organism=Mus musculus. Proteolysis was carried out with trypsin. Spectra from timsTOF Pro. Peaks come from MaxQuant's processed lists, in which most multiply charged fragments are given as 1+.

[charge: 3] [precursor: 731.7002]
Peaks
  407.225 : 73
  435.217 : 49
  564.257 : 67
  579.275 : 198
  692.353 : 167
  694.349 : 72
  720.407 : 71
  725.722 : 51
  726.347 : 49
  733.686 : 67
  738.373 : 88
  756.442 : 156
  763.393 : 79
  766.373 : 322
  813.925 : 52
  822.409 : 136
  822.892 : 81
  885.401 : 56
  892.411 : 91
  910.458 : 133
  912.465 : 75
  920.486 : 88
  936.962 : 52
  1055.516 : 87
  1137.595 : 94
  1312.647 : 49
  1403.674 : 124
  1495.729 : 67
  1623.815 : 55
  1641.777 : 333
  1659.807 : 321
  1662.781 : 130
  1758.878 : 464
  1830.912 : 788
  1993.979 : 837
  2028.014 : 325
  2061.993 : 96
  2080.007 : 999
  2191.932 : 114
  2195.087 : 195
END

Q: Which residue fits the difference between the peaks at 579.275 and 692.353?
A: The spacing of 113.078 matches leucine or isoleucine (L/I), whose residue mass is 113.084.

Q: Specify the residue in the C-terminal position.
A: Arginine (R).

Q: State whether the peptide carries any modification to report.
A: Yes, the peptide is modified: carbamidomethylation on C17.

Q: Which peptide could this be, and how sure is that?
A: ISYAVQGAHEGGIFALC[Carbamidomethyl]MLR [99%]

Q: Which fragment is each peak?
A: a4 = 407.225; b4 = 435.217; y4 = 579.275; y5 = 692.353; y6 = 763.393; y14 2+ = 766.373; y7 = 910.458; y10 = 1137.595; y12 = 1403.674; y15-H2O = 1641.777; y15 = 1659.807; y16 = 1758.878; y19-H2O = 2061.993; y19 = 2080.007

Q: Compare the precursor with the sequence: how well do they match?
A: The theoretical value, m/z 731.7030, yields a relative error of -3.8 ppm.